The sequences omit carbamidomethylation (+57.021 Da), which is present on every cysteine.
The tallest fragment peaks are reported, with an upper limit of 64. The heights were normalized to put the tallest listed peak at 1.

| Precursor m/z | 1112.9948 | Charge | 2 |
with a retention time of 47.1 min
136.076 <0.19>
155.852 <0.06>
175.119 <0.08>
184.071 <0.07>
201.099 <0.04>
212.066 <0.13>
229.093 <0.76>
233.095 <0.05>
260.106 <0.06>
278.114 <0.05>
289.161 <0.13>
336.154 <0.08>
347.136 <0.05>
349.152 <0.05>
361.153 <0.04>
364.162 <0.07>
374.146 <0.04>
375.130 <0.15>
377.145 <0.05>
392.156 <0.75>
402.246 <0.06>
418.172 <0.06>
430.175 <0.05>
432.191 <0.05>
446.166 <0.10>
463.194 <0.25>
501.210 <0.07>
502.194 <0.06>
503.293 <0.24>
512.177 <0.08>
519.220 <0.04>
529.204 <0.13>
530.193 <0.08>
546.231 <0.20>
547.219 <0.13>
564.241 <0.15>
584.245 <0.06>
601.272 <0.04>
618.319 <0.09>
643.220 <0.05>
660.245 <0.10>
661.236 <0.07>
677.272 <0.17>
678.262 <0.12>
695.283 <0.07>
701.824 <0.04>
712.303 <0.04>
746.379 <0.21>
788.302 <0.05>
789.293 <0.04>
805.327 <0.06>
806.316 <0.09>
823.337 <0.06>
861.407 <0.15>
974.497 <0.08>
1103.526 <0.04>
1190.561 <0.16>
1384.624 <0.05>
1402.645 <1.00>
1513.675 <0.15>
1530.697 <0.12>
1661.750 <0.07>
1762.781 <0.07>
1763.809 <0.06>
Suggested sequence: NNYATMQPDSEIDQDTINR
Assignment confidence: 0.99
Modified residues: none
Elemental formula: C90H141N27O37S
Error: +2.2 ppm
Share of listed intensity explained: 84%
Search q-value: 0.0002
Protein: VWFA domain-containing protein (COL6A2, A0ABI8AFK9)
Position in protein: 219-237
Taxon: Felis catus
Neutral mass: 2223.975 Da
Order not fixed by the main ion series: P8-D9
What each peak is:
imm. Y	136.076
y1	175.119
a2	201.099
b2-NH3	212.066
b2	229.093
internal-TM	233.095
internal-MQ	260.106
internal-NY	278.114
y2	289.161
internal-YAT	336.154
internal-NYA	349.152
internal-TMQ	361.153
a3	364.162
b3-H2O	374.146
b3-NH3	375.130
b3	392.156
y3	402.246
internal-ATMQ	432.191
b4-NH3	446.166
b4	463.194
y4	503.293
b5-H2O	546.231
b5-NH3	547.219
b5	564.241
y5	618.319
b6-H2O	677.272
b6-NH3	678.262
b6	695.283
y12++	701.824
y6	746.379
b7-H2O	805.327
b7-NH3	806.316
b7	823.337
y7	861.407
y8	974.497
y9	1103.526
y10	1190.561
y12-H2O	1384.624
y12	1402.645
y13-NH3	1513.675
y13	1530.697
y14	1661.750
y15	1762.781

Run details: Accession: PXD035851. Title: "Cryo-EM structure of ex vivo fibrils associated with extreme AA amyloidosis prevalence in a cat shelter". The specimen is from Felis catus. AA amyloid fibrils were extracted post-mortem from the kidney of a domestic short hair cat that died of renal failure in a shelter with high AA amyloidosis prevalence. The fibril extract was analysed by cryo-EM for structure and by LC-MS/MS to identify the fibril protein (serum amyloid A). There is a single proteomics run and no comparison groups. Sample details: strain: domestic short hair; material: kidney; health: AA amyloidosis with renal failure; setting: animal shelter. The peptides result from digestion with trypsin. Mass spectrometer Q Exactive, fragmentation HCD.